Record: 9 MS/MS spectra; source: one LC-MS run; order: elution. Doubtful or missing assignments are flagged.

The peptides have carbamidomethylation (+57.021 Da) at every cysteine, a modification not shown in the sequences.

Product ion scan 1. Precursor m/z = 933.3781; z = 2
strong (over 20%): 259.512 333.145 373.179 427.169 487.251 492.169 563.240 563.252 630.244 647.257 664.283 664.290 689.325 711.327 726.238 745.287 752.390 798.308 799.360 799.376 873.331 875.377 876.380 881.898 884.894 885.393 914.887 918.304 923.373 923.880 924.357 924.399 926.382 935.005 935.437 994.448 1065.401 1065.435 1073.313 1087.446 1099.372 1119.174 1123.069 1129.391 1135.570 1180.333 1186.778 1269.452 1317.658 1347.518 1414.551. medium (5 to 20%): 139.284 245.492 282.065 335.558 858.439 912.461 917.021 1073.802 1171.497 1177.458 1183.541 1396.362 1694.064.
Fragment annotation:
b6: 664.290
y13^2: 798.308
b12: 1347.518
precursor-H2O^2: 924.357
b5: 563.252
y12-H2O: 1414.551
b6-NH3: 647.257
y9: 1087.446
Best hit: VGNYETDTNSS(ph)VDQEK
Match confidence: 45%
Close rivals: VGNYETDTNS(ph)SVDQEK - 25%; VGNYETDT(ph)NSSVDQEK - 10%; VGNY(ph)ETDTNSSVDQEK - 5%
The peaks do not settle the modification site.

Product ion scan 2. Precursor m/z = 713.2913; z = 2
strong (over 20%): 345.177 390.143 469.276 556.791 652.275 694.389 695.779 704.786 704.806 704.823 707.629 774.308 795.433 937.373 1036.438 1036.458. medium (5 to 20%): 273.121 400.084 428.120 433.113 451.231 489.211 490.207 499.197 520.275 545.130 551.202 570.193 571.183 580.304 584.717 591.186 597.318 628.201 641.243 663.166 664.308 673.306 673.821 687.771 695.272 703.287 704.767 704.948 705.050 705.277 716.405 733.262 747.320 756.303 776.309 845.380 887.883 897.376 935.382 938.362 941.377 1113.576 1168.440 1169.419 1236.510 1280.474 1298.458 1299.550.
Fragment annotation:
y2: 390.143
b8: 1036.438
b6: 774.308
b7: 937.373
b3: 345.177
y4: 652.275
y3: 489.211
b4-H2O: 570.193
b6-H2O: 756.303
b4-NH3: 571.183
y8: 1168.440
precursor-H3PO4^2: 664.308
y8^2: 584.717
Best hit: KESY(ph)SVYVY(ph)K
Match confidence: 99%

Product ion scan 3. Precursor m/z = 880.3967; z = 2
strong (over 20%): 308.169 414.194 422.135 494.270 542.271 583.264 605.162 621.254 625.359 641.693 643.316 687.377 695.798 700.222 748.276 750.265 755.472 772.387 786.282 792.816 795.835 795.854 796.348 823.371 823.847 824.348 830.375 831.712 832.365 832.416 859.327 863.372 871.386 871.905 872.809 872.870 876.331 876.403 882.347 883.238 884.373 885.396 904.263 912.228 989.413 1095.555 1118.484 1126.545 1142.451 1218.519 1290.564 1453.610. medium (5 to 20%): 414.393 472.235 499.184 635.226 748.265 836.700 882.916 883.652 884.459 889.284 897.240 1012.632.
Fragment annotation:
precursor-H2O^2: 871.386
b6: 643.316
y13^2 iso1: 824.348
b3: 308.169
y6: 876.331
b12-NH3: 1453.610
b5: 542.271
y7: 989.413
y13^2: 823.847
b10: 1126.545
y9: 1218.519
y5: 748.265
b8: 884.459
Best hit: LGHYATQLQNTY(ph)DR
Match confidence: 99%

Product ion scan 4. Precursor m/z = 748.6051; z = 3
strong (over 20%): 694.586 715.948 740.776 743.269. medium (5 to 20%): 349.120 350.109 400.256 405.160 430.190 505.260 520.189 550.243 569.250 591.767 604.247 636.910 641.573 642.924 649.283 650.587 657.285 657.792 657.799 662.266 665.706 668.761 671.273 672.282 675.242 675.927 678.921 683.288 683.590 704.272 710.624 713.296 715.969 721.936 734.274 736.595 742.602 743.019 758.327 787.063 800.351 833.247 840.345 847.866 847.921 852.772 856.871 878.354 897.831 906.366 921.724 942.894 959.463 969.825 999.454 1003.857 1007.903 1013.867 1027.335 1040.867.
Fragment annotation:
precursor-H3PO4^3: 715.948
y14^2: 897.831
precursor-H2O^3: 742.602
y18^2: 1040.867
y17^3: 675.242
y17-NH3^2: 1003.857
b17^2: 969.825
Best hit: YGDGGSSFQS(ph)TT(ph)GHCVHMR
Match confidence: 10%
Close rivals: YGDGGS(ph)S(ph)FQSTTGHCVHMR - 10%; YGDGGS(ph)SFQS(ph)TTGHCVHMR - 5%; YGDGGSSFQS(ph)T(ph)TGHCVHMR - 5%; something else - 70%
The peaks do not settle the modification site.

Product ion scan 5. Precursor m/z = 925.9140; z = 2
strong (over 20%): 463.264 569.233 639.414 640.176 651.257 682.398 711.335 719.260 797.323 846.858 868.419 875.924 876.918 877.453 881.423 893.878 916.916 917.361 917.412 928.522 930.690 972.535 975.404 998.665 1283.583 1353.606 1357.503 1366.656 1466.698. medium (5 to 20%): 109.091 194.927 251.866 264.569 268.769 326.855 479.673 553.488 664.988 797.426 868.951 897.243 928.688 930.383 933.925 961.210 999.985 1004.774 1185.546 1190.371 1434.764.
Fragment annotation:
y5: 569.233
precursor-H3PO4^2: 876.918
precursor-NH3^2: 917.412
precursor-H2O^2: 916.916
b8: 975.404
b13: 1466.698
y11-NH3: 1185.546
Best hit: HCSTYQPTPPLSPAS(ph)K
Match confidence: 45%
Close rivals: HCSTYQPTPPLS(ph)PASK - 10%; something else - 45%
The peaks do not settle the modification site.

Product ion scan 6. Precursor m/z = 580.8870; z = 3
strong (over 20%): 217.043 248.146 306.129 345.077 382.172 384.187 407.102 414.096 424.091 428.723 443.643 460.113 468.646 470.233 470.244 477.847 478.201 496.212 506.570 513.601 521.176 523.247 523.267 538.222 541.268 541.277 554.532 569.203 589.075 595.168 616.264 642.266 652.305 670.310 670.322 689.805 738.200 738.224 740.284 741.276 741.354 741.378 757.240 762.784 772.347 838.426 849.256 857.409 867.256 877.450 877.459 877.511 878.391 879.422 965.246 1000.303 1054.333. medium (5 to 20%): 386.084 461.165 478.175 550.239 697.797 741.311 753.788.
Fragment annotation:
y6-H2O: 652.305
y5: 541.277
y7: 741.354
b5: 738.200
b6-H2O: 867.256
y12^2: 762.784
b3: 460.113
y6: 670.310
b7: 1000.303
y4: 470.233
y3-NH3: 382.172
y5-H2O: 523.267
y12-H2O^2: 753.788
Best hit: DTY(ph)YDFDAEAADHK
Match confidence: 65%
Close rivals: DTYY(ph)DFDAEAADHK - 35%
The peaks do not settle the modification site.

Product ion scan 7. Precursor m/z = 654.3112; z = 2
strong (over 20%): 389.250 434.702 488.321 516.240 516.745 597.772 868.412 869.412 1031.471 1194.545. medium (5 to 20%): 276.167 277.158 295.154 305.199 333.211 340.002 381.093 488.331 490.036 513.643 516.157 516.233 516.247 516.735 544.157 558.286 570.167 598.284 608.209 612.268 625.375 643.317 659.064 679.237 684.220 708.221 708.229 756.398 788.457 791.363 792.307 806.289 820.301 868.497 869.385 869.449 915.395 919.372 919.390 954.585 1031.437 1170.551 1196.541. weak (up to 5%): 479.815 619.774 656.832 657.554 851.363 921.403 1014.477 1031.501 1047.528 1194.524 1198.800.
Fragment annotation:
y8^2: 597.772
y7: 1031.471
y4: 488.321
y6: 868.412
y3: 389.250
y6^2: 434.702
y7^2: 516.240
y5: 625.375
b7^2: 516.735
b6: 919.372
b5: 820.301
y2: 276.167
int. YYY(ph): 570.167
int. Y(ph)H: 381.093
b2: 277.158
a5: 792.307
int. YY(ph)H: 544.157
y8: 1194.524
Best hit: IYYY(ph)HVITR
Match confidence: 99%

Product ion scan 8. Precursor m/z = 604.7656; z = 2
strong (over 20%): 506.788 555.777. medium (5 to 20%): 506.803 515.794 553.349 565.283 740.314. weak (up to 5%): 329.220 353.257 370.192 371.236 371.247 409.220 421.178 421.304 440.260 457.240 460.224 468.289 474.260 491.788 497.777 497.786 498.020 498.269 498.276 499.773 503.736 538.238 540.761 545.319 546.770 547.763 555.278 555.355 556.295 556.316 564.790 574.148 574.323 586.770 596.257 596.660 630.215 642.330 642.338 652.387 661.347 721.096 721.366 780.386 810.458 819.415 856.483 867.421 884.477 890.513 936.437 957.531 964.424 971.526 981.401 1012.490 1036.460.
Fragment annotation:
precursor-H3PO4^2: 555.777
b6-H3PO4: 740.314
y5-H3PO4: 553.349
y4: 538.238
b8-H3PO4: 936.437
y3: 371.236
y4-H3PO4: 440.260
precursor-NH3^2: 596.257
b4-H3PO4: 460.224
y7-H3PO4: 867.421
Best hit: RSFS(ph)IS(ph)PVR
Match confidence: 85%
Close rivals: RS(ph)FSIS(ph)PVR - 15%
The peaks do not settle the modification site.

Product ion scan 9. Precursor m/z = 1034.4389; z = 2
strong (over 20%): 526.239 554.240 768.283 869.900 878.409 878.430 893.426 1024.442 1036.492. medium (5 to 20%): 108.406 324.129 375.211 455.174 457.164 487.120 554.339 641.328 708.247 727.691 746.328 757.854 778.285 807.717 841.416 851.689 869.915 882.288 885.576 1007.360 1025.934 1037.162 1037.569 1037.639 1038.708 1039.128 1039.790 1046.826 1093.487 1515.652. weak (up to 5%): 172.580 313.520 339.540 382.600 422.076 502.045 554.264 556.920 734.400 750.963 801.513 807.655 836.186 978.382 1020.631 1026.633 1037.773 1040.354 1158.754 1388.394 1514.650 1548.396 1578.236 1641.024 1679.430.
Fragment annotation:
b5: 554.240
b8: 893.426
b4: 455.174
precursor-NH3^2: 1025.934
b10: 1093.487
b3: 324.129
y12: 1514.650
Best hit: DHAMVPLEEAAQEY(ph)QEK
Match confidence: 90%

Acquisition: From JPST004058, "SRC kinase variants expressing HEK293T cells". Sample organism: Homo sapiens. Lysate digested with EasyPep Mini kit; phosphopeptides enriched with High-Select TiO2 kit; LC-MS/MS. Sample conditions: strain: HEK293T; material: cell lysate; extract: TiO2 phosphopeptide enrichment. The digesting enzyme was trypsin.